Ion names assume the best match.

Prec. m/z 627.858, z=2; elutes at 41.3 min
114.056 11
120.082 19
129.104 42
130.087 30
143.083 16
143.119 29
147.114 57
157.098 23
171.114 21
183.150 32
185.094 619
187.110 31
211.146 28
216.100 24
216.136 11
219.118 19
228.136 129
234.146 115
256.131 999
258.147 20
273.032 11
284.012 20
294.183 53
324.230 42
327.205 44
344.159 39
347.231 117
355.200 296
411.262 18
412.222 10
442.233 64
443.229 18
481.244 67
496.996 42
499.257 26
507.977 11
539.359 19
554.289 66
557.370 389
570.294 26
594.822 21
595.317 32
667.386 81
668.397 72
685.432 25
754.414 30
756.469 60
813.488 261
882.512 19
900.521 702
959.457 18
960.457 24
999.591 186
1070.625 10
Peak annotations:
mz,ion
147.11,y1 +K
234.15,y2 +S
347.23,y3 +L
557.37,y5 +PI
685.43,y6 +Q
756.47,y7 +A
813.49,y8 +G
900.52,y9 +S
999.59,y10 +V
1070.63,y11 +A
114.06,b1 +[+42.0106]-A
185.09,b2 +A
256.13,b3 +A
355.20,b4 +V
442.23,b5 +S
499.26,b6 +G
570.29,b7 +A
129.10,y1-H2O
130.09,y1-NH3
216.14,y2-H2O
539.36,y5-H2O
668.40,y6-NH3
882.51,y9-H2O
481.24,b6-H2O
157.10,a2
228.14,a3
327.21,a4
143.08,int. AA
143.12,int. AV-CO
171.11,int. AV
183.15,int. PI-CO
187.11,int. VS
211.15,int. PI
216.10,int. SGA
258.15,int. AVS
324.23,int. PIL
344.16,int. SGAQ
411.26,int. PILS
Peptide call: [+42.0106]-AAAVSGAQPILSK
Est. probability: 99%
Calculated mass: 1253.6980 Da
Organism: Homo sapiens
Measured neutral mass: 1253.701 Da
Residues whose order the peaks leave open: P9-I10

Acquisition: Sample from Homo sapiens. Tandem mass spectra were obtained by HCD.